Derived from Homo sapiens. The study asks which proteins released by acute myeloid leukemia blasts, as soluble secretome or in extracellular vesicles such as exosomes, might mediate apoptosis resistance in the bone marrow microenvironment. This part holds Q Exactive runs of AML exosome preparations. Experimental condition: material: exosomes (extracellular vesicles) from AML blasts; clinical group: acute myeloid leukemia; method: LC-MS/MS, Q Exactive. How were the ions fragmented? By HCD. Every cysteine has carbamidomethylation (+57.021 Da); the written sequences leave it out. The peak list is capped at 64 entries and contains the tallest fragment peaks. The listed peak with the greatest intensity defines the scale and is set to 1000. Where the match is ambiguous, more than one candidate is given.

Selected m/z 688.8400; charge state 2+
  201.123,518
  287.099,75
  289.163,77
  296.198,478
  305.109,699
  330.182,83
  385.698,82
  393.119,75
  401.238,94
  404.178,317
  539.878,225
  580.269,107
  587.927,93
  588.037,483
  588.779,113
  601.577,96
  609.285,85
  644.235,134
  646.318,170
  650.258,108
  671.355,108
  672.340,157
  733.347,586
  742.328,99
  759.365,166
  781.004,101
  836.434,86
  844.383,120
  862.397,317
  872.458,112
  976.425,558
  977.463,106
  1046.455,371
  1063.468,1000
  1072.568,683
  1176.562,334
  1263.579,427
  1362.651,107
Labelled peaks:
201.123: b2
287.099: y3-18
296.198: b3-18
305.109: y3
401.238: b4
404.178: y4
580.269: y11-17^2
588.779: y11^2
646.318: y6
733.347: y7
844.383: y8-18
862.397: y8
976.425: y9
1046.455: y10-17
1063.468: y10
1072.568: b10
1176.562: y11
1263.579: y12
Shortlist: {"ISLSNESNKVNGN[Deamidated]": "65%", "ISLSNESNKVN[Deamidated]GN": "30%"}
The fragments leave the site open.
Source protein: Glycogen phosphorylase, liver form (PYGL, P06737)
Residues: 835-847
Organism: Homo sapiens